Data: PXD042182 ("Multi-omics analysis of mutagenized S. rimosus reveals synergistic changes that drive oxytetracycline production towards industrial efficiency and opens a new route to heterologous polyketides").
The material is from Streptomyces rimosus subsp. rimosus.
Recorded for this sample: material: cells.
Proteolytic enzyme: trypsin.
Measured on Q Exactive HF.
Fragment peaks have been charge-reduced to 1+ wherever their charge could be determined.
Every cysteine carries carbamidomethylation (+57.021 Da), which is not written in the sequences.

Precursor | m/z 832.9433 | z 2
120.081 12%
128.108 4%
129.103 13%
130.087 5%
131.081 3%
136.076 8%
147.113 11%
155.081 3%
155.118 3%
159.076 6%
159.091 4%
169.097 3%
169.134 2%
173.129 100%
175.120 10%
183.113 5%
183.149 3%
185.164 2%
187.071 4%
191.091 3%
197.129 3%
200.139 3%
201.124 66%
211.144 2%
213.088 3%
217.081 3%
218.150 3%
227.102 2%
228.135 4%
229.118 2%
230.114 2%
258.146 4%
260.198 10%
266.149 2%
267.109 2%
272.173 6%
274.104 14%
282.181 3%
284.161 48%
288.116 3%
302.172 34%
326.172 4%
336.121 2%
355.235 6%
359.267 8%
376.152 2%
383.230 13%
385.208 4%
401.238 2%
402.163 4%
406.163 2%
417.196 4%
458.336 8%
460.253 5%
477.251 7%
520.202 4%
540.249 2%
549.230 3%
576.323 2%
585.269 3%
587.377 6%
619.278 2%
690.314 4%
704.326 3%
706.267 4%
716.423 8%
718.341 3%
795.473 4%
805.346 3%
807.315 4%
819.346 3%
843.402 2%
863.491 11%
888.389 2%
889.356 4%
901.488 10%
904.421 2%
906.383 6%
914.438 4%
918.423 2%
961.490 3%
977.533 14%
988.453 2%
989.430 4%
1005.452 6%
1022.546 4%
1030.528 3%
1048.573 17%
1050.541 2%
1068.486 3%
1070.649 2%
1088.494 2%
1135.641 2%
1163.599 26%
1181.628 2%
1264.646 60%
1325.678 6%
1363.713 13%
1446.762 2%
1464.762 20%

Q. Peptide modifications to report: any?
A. Modifications to report: none.

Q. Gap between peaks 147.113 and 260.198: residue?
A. Taking the difference yields 113.085, in agreement with leucine or isoleucine (L/I), residue mass 113.084.

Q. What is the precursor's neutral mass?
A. Subtract 1.00728 from the m/z and multiply the result by 2: 1663.872 Da.

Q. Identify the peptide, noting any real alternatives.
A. TVTVTDANFEEVVLK
P(correct): 0.99

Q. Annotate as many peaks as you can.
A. 147.113 [y_1], 260.198 [y_2], 359.267 [y_3], 458.336 [y_4], 587.377 [y_5], 716.423 [y_6], 863.491 [y_7], 977.533 [y_8], 1048.573 [y_9], 1163.599 [y_10], 1264.646 [y_11], 1363.713 [y_12], 1464.762 [y_13], 201.124 [b_2], 302.172 [b_3], 401.238 [b_4], 129.103 [y_1-H2O], 130.087 [y_1-NH3], 1446.762 [y_13-H2O], 183.113 [b_2-H2O], 284.161 [b_3-H2O], 383.230 [b_4-H2O], 173.129 [a_2], 159.076 [int. DA-CO], 187.071 [int. DA], 217.081 [int. TD], 229.118 [int. EV], 402.163 [int. TDAN], 406.163 [int. FEE], 417.196 [int. TVTD], 520.202 [int. NFEE], 120.081 [imm(F)]

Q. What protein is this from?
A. Thioredoxin (trxA2, A0ABY3Z3H4), residues 5 to 19.